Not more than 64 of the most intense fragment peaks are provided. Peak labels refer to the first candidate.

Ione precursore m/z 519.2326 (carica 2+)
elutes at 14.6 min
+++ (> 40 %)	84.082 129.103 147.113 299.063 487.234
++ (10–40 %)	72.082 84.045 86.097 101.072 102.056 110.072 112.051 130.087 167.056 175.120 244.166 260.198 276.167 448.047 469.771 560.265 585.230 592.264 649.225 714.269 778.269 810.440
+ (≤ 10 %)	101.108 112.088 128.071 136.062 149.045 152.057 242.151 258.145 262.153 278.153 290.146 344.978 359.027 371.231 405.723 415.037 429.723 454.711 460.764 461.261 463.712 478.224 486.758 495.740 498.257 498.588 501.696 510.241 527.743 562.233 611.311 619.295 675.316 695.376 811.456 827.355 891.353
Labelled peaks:
| m/z | ion |
|---|---|
| 147.11 | y1 +K |
| 260.20 | y2 +L |
| 649.23 | b5 |
| 778.27 | b6 +E |
| 891.35 | b7 +L |
| 129.10 | y1-H2O |
| 130.09 | y1-NH3 |
| 371.23 | y3-H2O |
| 585.23 | b5-CH4SO |
| 714.27 | b6-CH4SO |
| 827.36 | b7-CH4SO |
| 487.23 | p-CH4SO(2+) |
| 84.05 | Imm-E-H2O |
| 84.08 | Imm-K-NH3 |
| 86.10 | Imm-L/I |
| 101.11 | Imm-K |
| 102.06 | Imm-E |
| 112.09 | Imm-R-NH3 |
Peptide call: DRDM[Oxidation]DELK, fairly high, 90%
Mods: oxidation on M4 | Elemental formula: C40H68N12O18S | Monoisotopic mass: 1036.4495 Da | Mass error: +1.1 ppm | Intensity explained: 55% | Bonds covered: 3 of 7 | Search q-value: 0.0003 | From protein: Sodium/potassium-transporting ATPase subunit alpha-1 (ATP1A1, P05023) | Residues: 29-36 | Organism: Homo sapiens | Observed mass: 1036.451 Da

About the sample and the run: The sample analysed here came from Homo sapiens. Sample conditions: time: 7 h; method: label-free. Digestion of the proteins employed trypsin. The method of fragmentation was HCD.